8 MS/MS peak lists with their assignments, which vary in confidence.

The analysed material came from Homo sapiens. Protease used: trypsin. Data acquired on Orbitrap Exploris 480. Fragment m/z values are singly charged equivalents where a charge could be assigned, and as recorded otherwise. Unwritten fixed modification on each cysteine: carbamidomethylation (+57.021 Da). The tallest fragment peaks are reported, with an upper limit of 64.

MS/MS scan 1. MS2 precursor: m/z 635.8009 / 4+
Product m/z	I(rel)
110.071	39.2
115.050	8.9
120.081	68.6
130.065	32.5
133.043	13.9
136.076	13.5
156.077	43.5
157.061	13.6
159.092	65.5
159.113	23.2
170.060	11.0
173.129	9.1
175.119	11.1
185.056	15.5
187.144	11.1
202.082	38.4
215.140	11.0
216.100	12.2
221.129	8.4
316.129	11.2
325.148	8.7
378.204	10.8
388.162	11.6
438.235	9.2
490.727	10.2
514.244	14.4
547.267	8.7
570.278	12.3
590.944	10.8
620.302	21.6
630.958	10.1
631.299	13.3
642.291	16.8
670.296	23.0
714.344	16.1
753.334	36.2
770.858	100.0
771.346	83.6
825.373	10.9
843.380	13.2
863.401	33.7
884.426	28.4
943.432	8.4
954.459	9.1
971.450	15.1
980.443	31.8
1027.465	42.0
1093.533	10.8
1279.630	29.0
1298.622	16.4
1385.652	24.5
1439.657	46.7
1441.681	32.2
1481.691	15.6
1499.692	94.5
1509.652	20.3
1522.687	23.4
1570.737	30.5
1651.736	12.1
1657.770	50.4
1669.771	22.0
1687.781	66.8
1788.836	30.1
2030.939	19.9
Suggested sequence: RPDDWTLSAGGSGTIYGWGHNHR, probability 90%
Modifications: none
Molecular formula: C111H158N36O34
Monoisotopic mass: 2539.1741 Da
Bonds covered: 9 of 22
Source protein: E3 ubiquitin-protein ligase HERC2 (HERC2, O95714)
Species: Homo sapiens
Assignments: 175.119 y(1)+, 620.302 y(5)+, 863.401 y(7)+, 570.278 y(9)++, 1441.681 y(13)+, 670.296 b(5)+, 771.346 b(6)+, 884.426 b(7)+, 971.450 b(8)+, 753.334 b(6)-H2O+, 642.291 b(13)-NH3++, 980.443 b(19)-H2O++, 631.299 p-H2O++++, 202.082 int. GGS, 216.100 int. SAG, 378.204 int. TIY, 110.071 imm(H), 136.076 imm(Y), 159.092 imm(W)

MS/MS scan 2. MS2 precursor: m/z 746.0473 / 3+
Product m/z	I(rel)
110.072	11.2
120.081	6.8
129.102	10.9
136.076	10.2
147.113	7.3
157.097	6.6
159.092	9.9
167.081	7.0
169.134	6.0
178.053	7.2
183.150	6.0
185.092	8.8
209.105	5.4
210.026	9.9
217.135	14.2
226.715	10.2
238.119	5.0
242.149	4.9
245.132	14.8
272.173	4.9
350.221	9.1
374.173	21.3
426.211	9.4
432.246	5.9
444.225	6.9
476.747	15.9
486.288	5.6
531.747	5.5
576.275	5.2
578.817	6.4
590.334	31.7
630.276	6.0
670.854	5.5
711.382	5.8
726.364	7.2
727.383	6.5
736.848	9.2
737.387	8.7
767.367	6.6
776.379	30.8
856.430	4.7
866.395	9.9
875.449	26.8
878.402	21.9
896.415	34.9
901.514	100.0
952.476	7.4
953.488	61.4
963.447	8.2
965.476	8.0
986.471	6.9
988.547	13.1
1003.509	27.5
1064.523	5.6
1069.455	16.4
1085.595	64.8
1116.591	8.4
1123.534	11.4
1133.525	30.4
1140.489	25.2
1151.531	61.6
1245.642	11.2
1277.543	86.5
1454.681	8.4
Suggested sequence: EASRPPEEPSAPSPTLPAQFK, probability 90%
Modifications: none
Molecular formula: C99H154N26O33
Monoisotopic mass: 2235.1172 Da
Bonds covered: 9 of 20
Source protein: Negative elongation factor A (NELFA, Q9H3P2)
Species: Homo sapiens
Assignments: 147.113 y(1)+, 590.334 y(5)+, 901.514 y(8)+, 988.547 y(9)+, 1085.595 y(10)+, 578.817 y(11)++, 670.854 y(13)++, 444.225 b(4)+, 767.367 b(7)+, 896.415 b(8)+, 1151.531 b(11)+, 576.275 b(11)++, 129.102 y(1)-H2O+, 426.211 b(4)-H2O+, 878.402 b(8)-H2O+, 531.747 b(10)-H2O++, 1133.525 b(11)-H2O+, 963.447 b(19)-NH3++, 1123.534 a(11)+, 157.097 int. PS-CO, 167.081 int. PS-H2O, 185.092 int. PS, 120.081 imm(F)

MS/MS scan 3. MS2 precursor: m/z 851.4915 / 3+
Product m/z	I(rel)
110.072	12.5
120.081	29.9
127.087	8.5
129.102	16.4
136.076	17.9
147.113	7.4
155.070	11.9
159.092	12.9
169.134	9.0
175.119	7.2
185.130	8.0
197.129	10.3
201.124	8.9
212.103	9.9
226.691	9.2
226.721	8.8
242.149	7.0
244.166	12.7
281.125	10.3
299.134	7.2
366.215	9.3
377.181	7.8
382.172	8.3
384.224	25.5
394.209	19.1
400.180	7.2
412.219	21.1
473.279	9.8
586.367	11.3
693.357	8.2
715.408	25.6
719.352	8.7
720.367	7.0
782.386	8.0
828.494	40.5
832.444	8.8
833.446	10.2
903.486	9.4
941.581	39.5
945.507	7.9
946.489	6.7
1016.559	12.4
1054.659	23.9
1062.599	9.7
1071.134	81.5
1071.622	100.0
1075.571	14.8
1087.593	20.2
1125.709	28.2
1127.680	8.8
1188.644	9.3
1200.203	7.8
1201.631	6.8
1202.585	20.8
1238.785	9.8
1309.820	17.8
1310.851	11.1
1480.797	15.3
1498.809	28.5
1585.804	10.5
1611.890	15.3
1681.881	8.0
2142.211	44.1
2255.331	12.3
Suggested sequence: GPGSIPLQDQHLALAILLELAVQR, probability 99%
Modifications: none
Molecular formula: C115H194N32O33
Monoisotopic mass: 2551.4486 Da
Bonds covered: 13 of 23
Source protein: E3 ubiquitin-protein ligase HERC2 (HERC2, O95714)
Species: Homo sapiens
Assignments: 175.119 y(1)+, 473.279 y(4)+, 586.367 y(5)+, 715.408 y(6)+, 828.494 y(7)+, 941.581 y(8)+, 1054.659 y(9)+, 1125.709 y(10)+, 1238.785 y(11)+, 1309.820 y(12)+, 1071.134 y(19)++, 1127.680 y(20)++, 212.103 b(3)+, 299.134 b(4)+, 412.219 b(5)+, 1498.809 b(15)+, 1611.890 b(16)+, 1062.599 y(19)-NH3++, 281.125 b(4)-H2O+, 394.209 b(5)-H2O+, 1480.797 b(15)-H2O+, 127.087 a(2)+, 384.224 a(5)+, 185.130 int. LA, 201.124 int. SI, 242.149 int. LQ, 719.352 int. PLQDQH, 110.072 imm(H)

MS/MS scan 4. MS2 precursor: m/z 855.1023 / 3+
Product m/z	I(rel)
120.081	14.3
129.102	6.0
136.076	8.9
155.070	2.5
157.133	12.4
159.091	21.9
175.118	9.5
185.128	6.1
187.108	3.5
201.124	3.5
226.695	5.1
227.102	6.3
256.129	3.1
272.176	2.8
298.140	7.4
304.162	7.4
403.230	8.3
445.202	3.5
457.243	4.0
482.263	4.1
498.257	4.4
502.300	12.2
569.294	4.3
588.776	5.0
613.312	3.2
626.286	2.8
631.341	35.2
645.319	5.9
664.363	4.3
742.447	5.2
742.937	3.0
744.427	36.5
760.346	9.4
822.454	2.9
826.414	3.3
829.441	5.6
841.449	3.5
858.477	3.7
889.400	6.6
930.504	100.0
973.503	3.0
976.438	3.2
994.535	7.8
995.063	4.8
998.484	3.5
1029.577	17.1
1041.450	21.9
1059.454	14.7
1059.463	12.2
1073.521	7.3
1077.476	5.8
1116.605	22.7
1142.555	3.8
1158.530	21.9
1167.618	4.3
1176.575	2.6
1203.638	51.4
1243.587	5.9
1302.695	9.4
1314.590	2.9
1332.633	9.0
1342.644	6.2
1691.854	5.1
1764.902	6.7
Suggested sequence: ALPEASLFDESTVSSVWLEVVER, probability 99%
Modifications: none
Molecular formula: C115H179N27O39
Monoisotopic mass: 2562.2853 Da
Bonds covered: 16 of 22
Source protein: E3 ubiquitin-protein ligase HERC2 (HERC2, O95714)
Species: Homo sapiens
Assignments: 175.118 y(1)+, 304.162 y(2)+, 403.230 y(3)+, 502.300 y(4)+, 631.341 y(5)+, 744.427 y(6)+, 930.504 y(7)+, 1029.577 y(8)+, 1116.605 y(9)+, 1203.638 y(10)+, 1302.695 y(11)+, 185.128 b(2)+, 482.263 b(5)+, 569.294 b(6)+, 829.441 b(8)+, 1073.521 b(10)+, 457.243 y(7)-NH3++, 664.363 b(7)-H2O+, 1243.587 b(12)-H2O+, 1342.644 b(13)-H2O+, 157.133 a(2)+, 187.108 int. VS, 201.124 int. SL, 227.102 int. PE, 298.140 int. PEA, 498.257 int. PEASL, 120.081 imm(F), 159.091 imm(W)

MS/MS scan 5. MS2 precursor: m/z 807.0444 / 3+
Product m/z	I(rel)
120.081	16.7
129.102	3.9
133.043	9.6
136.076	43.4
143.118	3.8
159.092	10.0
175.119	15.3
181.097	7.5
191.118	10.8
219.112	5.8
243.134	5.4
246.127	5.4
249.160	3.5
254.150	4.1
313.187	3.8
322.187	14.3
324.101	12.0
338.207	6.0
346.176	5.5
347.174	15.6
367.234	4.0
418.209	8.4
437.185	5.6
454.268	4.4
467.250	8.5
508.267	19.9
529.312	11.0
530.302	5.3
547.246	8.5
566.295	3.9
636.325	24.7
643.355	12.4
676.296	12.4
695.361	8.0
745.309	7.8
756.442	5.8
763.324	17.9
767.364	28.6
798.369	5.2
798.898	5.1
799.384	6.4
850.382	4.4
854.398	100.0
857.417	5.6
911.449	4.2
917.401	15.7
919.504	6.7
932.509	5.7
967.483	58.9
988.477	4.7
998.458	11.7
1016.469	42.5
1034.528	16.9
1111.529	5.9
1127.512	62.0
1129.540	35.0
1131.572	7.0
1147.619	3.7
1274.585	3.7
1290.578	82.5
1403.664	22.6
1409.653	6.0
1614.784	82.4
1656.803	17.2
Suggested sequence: AFQAEESPGVIYCISMQWFR, probability 99%
Modifications: only the fixed ones
Molecular formula: C110H159N27O31S2
Monoisotopic mass: 2418.1137 Da
Bonds covered: 17 of 19
Source protein: Ubiquitin carboxyl-terminal hydrolase 20 (USP20, Q9Y2K6)
Species: Homo sapiens
Assignments: 175.119 y(1)+, 322.187 y(2)+, 508.267 y(3)+, 636.325 y(4)+, 767.364 y(5)+, 854.398 y(6)+, 967.483 y(7)+, 1127.512 y(8)+, 1290.578 y(9)+, 1403.664 y(10)+, 1656.803 y(13)+, 219.112 b(2)+, 347.174 b(3)+, 418.209 b(4)+, 547.246 b(5)+, 676.296 b(6)+, 763.324 b(7)+, 917.401 b(9)+, 1016.469 b(10)+, 246.127 y(3)-NH3++, 745.309 b(7)-H2O+, 998.458 b(10)-H2O+, 191.118 a(2)+, 988.477 a(10)+, 254.150 int. PGV, 324.101 int. YC, 367.234 int. PGVI, 437.185 int. IYC, 120.081 imm(F), 133.043 imm(C(cam)), 136.076 imm(Y), 159.092 imm(W)

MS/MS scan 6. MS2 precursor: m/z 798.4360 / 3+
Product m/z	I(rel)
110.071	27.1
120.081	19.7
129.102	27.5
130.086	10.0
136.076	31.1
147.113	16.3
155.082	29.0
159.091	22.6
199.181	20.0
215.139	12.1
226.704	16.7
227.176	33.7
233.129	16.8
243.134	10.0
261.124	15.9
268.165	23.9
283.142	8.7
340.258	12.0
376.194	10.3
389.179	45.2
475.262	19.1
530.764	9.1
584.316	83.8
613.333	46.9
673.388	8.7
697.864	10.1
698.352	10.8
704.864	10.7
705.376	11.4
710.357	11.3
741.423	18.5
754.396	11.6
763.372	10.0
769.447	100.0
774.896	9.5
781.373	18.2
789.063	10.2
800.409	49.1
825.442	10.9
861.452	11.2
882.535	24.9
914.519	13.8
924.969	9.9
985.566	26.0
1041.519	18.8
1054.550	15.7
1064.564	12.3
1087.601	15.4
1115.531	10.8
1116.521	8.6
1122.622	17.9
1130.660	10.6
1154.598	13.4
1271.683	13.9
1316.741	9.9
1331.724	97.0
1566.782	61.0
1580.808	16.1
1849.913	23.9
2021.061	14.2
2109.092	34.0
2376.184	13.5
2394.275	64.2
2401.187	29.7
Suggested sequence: HEDLGHVALSLVHAGALGIEQVK, probability 60% or something unlisted, probability 40%
Assignments: 147.113 y(1)+, 673.388 y(6)+, 914.519 y(9)+, 985.566 y(10)+, 1122.622 y(11)+, 1271.683 b(12)+, 704.864 b(13)++, 129.102 y(1)-H2O+, 130.086 y(1)-NH3+, 769.447 y(7)-NH3+, 1041.519 b(10)-H2O+, 1154.598 b(11)-H2O+, 110.071 imm(H)

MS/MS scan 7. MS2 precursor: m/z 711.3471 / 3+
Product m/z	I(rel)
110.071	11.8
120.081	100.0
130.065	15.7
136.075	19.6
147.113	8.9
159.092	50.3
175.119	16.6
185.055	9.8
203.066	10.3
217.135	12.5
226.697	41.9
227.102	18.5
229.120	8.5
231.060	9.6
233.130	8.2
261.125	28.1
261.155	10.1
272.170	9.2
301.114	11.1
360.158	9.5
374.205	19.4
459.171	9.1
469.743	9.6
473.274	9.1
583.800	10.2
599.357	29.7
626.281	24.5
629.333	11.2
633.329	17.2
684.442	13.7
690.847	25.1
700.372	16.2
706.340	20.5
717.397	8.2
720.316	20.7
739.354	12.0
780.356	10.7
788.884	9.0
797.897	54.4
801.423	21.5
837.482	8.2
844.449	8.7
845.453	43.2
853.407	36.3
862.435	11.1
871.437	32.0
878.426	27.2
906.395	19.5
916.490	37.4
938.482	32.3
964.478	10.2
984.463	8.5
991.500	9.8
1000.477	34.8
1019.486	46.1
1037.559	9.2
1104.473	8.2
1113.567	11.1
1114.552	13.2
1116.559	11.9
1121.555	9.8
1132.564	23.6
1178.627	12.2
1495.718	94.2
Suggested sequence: KEDFAEWLLFFTNTENK, probability 99%
Modifications: none
Molecular formula: C100H142N22O30
Monoisotopic mass: 2131.0262 Da
Bonds covered: 8 of 16
Source protein: Calcium uptake protein 2, mitochondrial (MICU2, Q8IYU8)
Species: Homo sapiens
Assignments: 147.113 y(1)+, 261.155 y(2)+, 706.340 y(6)+, 853.407 y(7)+, 1000.477 y(8)+, 1113.567 y(9)+, 720.316 b(6)+, 906.395 b(7)+, 1019.486 b(8)+, 1132.564 b(9)+, 797.897 y(13)-H2O++, 871.437 y(14)-H2O++, 1114.552 b(9)-H2O+, 984.463 b(16)-H2O++, 120.081 imm(F), 159.092 imm(W)

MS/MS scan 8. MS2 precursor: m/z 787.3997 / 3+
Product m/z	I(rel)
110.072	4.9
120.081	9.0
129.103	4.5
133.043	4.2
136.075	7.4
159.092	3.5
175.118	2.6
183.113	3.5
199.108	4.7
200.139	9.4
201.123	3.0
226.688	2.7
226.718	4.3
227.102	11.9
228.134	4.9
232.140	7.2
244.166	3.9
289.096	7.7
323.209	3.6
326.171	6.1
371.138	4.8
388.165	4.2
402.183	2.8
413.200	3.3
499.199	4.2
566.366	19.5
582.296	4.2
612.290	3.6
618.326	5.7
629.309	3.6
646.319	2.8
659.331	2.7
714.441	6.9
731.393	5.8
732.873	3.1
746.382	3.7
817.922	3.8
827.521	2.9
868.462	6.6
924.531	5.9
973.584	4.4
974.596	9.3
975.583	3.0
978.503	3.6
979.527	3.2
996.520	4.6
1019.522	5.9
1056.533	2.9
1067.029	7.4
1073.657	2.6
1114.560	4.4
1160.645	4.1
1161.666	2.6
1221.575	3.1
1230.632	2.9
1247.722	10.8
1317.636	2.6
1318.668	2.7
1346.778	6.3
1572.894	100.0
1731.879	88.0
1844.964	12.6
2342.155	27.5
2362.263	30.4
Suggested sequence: QVCQLPGLFSYAQHIASIDGR, probability 99%
Modifications: only the fixed ones
Molecular formula: C104H162N30O31S
Monoisotopic mass: 2359.1743 Da
Bonds covered: 13 of 20
Source protein: Mitochondrial carrier homolog 2 (MTCH2, Q9Y6C9)
Species: Homo sapiens
Assignments: 175.118 y(1)+, 232.140 y(2)+, 618.326 y(6)+, 868.462 y(8)+, 996.520 y(9)+, 1230.632 y(11)+, 659.331 y(12)++, 732.873 y(13)++, 817.922 y(15)++, 1731.879 y(16)+, 1844.964 y(17)+, 1067.029 y(19)++, 228.134 b(2)+, 388.165 b(3)+, 629.309 b(5)+, 978.503 y(9)-H2O+, 371.138 b(3)-NH3+, 499.199 b(4)-NH3+, 200.139 a(2)+, 402.183 int. CQL, 110.072 imm(H), 120.081 imm(F), 133.043 imm(C(cam)), 136.075 imm(Y)